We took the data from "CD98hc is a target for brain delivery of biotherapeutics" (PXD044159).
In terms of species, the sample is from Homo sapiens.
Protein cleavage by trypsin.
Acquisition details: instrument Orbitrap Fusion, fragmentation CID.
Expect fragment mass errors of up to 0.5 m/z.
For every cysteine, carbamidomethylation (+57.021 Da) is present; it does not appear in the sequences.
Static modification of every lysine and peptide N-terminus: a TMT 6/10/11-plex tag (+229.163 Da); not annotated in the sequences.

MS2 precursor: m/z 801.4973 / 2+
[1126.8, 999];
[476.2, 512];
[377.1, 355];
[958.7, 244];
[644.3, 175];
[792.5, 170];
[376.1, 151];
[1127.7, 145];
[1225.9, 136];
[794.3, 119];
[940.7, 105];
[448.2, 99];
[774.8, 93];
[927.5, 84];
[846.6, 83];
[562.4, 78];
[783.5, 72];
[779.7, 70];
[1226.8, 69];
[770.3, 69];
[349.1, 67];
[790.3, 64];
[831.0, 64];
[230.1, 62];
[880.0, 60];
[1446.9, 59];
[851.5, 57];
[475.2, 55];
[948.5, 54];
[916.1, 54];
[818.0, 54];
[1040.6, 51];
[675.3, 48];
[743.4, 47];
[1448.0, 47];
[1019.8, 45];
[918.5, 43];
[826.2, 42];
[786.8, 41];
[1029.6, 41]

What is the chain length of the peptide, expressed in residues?
Length: 10 residues.

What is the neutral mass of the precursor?
Multiplying (m/z − 1.00728) by 2 gives a neutral mass of 1600.980 Da.

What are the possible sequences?
FVPAPWLSVK (0.99)

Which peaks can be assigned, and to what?
1126.8 y8 | 476.2 b2 | 377.1 b1 | 958.7 y6 | 644.3 b4 | 792.5 prec-H2O++ | 376.1 y1 | 1225.9 y9 | 940.7 y6-H2O | 448.2 a2 | 927.5 b6 | 562.4 y3 | 349.1 a1 | 475.2 y2 | 1040.6 b7 | 675.3 y4 | 1029.6 y7

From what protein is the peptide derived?
AP-2 complex subunit alpha-1 (AP2A1, O95782), residues 251 to 260 (other genes whose proteins hold it: 1).

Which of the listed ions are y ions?
y1, y2, y3, y4, y6, y7, y8 and y9.

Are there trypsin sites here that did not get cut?
Missed cleavages: none.